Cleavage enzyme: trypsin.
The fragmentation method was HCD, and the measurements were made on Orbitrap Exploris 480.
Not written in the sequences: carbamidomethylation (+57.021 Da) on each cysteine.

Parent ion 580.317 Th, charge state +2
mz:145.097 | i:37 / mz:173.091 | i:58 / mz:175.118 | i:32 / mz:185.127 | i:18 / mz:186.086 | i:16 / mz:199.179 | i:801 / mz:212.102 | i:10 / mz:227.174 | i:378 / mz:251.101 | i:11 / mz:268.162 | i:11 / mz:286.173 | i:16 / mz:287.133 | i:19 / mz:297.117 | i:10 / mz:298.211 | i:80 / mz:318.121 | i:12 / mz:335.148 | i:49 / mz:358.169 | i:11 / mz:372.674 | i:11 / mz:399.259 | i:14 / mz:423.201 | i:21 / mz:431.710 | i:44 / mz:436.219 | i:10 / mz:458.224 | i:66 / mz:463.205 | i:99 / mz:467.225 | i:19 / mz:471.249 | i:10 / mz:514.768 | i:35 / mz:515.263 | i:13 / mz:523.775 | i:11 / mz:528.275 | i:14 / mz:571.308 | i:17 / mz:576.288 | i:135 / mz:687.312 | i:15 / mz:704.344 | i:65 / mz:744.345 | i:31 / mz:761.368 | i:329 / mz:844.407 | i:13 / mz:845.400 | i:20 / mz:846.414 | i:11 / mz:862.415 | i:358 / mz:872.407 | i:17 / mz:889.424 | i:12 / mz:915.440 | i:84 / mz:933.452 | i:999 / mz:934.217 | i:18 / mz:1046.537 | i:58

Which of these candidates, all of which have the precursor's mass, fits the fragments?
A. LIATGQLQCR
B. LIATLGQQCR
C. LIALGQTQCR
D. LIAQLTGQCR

Select A (LIATGQLQCR). The number of matched b and y ions is 15 for A, 13 for B, 11 for C and 11 for D.

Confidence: high
Peak annotations:
| m/z | ion |
|---|---|
| 145.097 | internal AT-CO |
| 173.091 | internal AT |
| 175.118 | y(1)+ |
| 185.127 | internal IA |
| 186.086 | internal GQ |
| 199.179 | a(2)+ |
| 227.174 | b(2)+ |
| 268.162 | internal IAT-H2O |
| 286.173 | internal IAT |
| 287.133 | internal TGQ |
| 298.211 | b(3)+ |
| 318.121 | y(2)-NH3+ |
| 335.148 | y(2)+ |
| 358.169 | internal ATGQ |
| 372.674 | y(6)-NH3++ |
| 399.259 | b(4)+ |
| 423.201 | y(7)-NH3++ |
| 431.710 | y(7)++ |
| 458.224 | y(8)-H2O++ |
| 463.205 | y(3)+ |
| 467.225 | y(8)++ |
| 514.768 | y(9)-H2O++ |
| 515.263 | y(9)-NH3++ |
| 523.775 | y(9)++ |
| 571.308 | precursor-H2O++ |
| 576.288 | y(4)+ |
| 704.344 | y(5)+ |
| 744.345 | y(6)-NH3+ |
| 761.368 | y(6)+ |
| 844.407 | y(7)-H2O+ |
| 862.415 | y(7)+ |
| 915.440 | y(8)-H2O+ |
| 933.452 | y(8)+ |
| 1046.537 | y(9)+ |